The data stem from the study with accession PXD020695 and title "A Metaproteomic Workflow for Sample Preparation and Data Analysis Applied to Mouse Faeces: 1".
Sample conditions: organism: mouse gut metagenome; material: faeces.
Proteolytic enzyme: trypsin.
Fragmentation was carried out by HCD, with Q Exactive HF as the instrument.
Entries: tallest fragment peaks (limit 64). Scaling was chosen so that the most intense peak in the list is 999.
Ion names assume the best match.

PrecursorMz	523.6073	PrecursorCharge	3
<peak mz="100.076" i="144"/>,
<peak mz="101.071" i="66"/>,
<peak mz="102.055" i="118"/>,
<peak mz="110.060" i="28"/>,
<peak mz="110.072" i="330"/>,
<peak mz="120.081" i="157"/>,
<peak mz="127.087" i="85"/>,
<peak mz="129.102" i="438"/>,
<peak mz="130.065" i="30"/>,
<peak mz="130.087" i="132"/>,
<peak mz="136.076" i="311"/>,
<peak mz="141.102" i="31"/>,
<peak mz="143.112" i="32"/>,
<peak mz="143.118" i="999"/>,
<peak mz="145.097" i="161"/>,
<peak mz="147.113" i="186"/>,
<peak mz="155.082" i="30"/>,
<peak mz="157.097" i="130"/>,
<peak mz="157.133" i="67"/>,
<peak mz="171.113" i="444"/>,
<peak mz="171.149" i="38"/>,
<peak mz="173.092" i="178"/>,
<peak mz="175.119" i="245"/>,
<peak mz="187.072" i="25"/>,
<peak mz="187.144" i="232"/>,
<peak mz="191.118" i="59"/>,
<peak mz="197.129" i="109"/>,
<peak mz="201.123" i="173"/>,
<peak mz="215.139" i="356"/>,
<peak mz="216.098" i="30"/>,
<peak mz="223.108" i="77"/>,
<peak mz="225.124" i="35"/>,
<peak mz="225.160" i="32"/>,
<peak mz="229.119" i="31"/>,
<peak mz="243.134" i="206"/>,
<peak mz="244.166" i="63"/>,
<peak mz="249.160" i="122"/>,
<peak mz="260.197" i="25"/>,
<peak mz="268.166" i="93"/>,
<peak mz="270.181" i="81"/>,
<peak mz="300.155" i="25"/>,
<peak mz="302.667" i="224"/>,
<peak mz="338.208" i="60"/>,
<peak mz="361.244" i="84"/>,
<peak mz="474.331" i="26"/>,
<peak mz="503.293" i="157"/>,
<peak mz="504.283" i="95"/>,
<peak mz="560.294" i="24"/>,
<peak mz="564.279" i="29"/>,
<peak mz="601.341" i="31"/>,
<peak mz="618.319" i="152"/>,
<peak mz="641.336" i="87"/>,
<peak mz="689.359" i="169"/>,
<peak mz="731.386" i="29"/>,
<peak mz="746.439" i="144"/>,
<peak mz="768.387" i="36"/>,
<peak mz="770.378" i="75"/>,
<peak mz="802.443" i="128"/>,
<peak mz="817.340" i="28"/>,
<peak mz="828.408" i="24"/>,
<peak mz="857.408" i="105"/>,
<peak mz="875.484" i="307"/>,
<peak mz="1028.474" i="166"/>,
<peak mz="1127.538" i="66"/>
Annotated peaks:
110.072  immonium H
175.119  y(1)
173.092  b(2)
1028.474  y(9)
145.097  a(2)
102.055  immonium E
857.408  y(7)
504.283  y(4)
268.166  b(3)-H2O
641.336  y(5)
770.378  y(6)
1127.538  y(10)
155.082  b(2)-H2O
564.279  y(10)(2+)
Rank 1: ATIGVVGNSEHSLER (firm, 99%)
Formula: C65H109N21O24
Intensity explained: 21%
Bonds covered: 8 of 14
Order taken from the database: A1-T2, I3-V5, G7-N8, S12-E14